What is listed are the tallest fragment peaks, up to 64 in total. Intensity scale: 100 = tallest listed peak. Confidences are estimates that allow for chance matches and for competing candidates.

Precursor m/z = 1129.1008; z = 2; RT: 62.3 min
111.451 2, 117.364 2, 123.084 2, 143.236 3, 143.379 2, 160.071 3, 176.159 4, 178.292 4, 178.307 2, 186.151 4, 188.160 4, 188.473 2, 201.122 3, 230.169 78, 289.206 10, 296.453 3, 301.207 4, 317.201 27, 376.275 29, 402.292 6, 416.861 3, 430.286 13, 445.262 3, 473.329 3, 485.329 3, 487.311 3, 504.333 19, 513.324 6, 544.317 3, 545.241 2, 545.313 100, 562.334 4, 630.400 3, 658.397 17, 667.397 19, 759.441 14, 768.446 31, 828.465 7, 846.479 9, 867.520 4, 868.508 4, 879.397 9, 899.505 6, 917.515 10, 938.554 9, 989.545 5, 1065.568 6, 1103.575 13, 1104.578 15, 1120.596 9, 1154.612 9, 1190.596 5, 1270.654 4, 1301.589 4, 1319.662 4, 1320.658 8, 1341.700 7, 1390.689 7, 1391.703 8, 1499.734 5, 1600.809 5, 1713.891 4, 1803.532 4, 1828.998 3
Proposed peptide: [+229.1629]-SIDITSAADSEAVTYQK[+229.1629]
Chance of being right: 0.99
Mods: a TMT 6/10/11-plex tag on the N-terminus and a TMT 6/10/11-plex tag on K17 | Elemental formula: C92[13C]8H163N21[15N]2O35 | Calculated monoisotopic mass: 2256.1891 Da | Intensity explained: 78% | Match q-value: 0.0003 | Neutral mass: 2256.187 Da | Order not fixed by the main ion series: A8-D9
Fragment matches:
376.275: y1 +K[+229.1629]
504.333: y2 +Q
667.397: y3 +Y
768.446: y4 +T
867.520: y5 +V
938.554: y6 +A
1154.612: y8 +SE
317.201: b1 +[+229.1629]-S
430.286: b2 +I
545.313: b3 +D
658.397: b4 +I
759.441: b5 +T
846.479: b6 +S
917.515: b7 +A
1103.575: b9 +AD
1190.596: b10 +S
1319.662: b11 +E
1390.689: b12 +A
487.311: y2-NH3
828.465: b6-H2O
899.505: b7-H2O
289.206: a1
402.292: a2
630.400: a4
1120.596: precursor-NH3++
201.122: int. VT
230.169: intact tag
1104.578: b9 isotope
1391.703: b12 isotope

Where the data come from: The study's record names Homo sapiens and Mus musculus. Recorded for this sample: method: TMT isobaric labelling, high pH reversed-phase fractionation, nanoLC-MS/MS DDA; fraction: fraction 10. The peptides come from proteins digested with trypsin. Which fragmentation method? HCD.